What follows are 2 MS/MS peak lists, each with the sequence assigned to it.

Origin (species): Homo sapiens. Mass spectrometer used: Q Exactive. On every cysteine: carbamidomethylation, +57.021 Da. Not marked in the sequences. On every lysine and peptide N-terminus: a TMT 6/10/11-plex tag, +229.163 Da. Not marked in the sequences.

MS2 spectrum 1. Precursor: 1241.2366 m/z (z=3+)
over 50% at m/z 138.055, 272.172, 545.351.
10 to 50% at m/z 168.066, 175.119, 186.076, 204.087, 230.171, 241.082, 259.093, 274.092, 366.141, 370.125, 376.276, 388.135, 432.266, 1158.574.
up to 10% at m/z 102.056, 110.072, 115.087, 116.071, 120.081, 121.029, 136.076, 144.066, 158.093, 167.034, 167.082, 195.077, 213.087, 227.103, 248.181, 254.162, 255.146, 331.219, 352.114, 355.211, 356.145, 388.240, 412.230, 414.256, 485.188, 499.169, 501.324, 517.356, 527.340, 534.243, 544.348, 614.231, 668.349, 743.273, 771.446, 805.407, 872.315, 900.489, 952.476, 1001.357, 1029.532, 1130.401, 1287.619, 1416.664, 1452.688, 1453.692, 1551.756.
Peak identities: imm(E) at 102.06, imm(H) at 110.07, imm(F) at 120.08, y1-NH3 at 158.09, y1 at 175.12, int. PE at 227.10, tag ion at 230.17, int. EE-H2O at 241.08, y2-H2O at 254.16, y2-NH3 at 255.15, int. EE at 259.09, y2 at 272.17, b1 at 331.22, y3-H3PO4 at 355.21, int. PEE at 356.15, int. EEE-H2O at 370.13, int. EEE at 388.14, y4-H3PO4 at 412.23, b2-H2O at 414.26, b2 at 432.27, int. PEEE at 485.19, a3 at 517.36, b3-H2O at 527.34, b3 at 545.35, int. PEEEE at 614.23, y6-H3PO4 at 668.35, int. PEEEEE at 743.27, b5 at 771.45, y7-H3PO4 at 805.41, b6 at 900.49, y8-H3PO4 at 952.48, b7 at 1029.53, b8 at 1158.57, b9 at 1287.62, b10 at 1416.66, y12-H3PO4 at 1452.69, y12-H3PO4 isotope at 1453.69, y13-H3PO4 at 1551.76
Shortlist:
1. TTIPEEEEEEEEAAGVVVEEELFHQQGT[Phospho]PR picked at isotope +1: 99%
From protein: Lamin-B1 (LMNB1, P20700)
Residues: 548-577
Measured neutral mass: 3720.688 Da (M+1 peak)
Stretches of unproven order: P4-E5, E11-T28

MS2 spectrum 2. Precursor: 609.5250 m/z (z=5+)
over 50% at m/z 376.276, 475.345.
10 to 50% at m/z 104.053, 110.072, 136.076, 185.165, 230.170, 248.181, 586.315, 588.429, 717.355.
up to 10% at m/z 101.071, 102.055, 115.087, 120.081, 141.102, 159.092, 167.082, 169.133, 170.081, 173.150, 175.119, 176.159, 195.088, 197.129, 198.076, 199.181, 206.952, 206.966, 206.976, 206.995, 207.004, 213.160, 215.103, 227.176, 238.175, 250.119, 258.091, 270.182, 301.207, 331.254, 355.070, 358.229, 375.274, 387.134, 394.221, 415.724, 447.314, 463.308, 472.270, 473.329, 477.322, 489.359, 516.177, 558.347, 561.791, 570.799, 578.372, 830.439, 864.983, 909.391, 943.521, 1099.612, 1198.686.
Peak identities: imm(E) at 102.06, imm(M) at 104.05, imm(H) at 110.07, int. LV-CO at 185.17, int. HG at 195.09, int. LL-CO at 199.18, int. LV at 213.16, int. LL at 227.18, tag ion at 230.17, y2++ at 238.18, int. PC at 258.09, int. LVG at 270.18, b1 at 301.21, b2 at 358.23, y1 at 376.28, int. PCE at 387.13, b3 at 472.27, y2 at 475.35, int. PCEE at 516.18, b4 at 586.32, y3 at 588.43, b5 at 717.36, b6 at 830.44, b15-H3PO4++ at 864.98, b7 at 943.52, b9 at 1099.61, b10 at 1198.69
Shortlist:
1. AGNNMLLVGVHGPRT[Phospho]PCEEILVK picked at isotope +1: 99%
From protein: Filamin-A (FLNA, P21333)
Residues: 2585-2607
Measured neutral mass: 3042.589 Da (M+1 peak)
Stretches of unproven order: V8-G9, H11-I20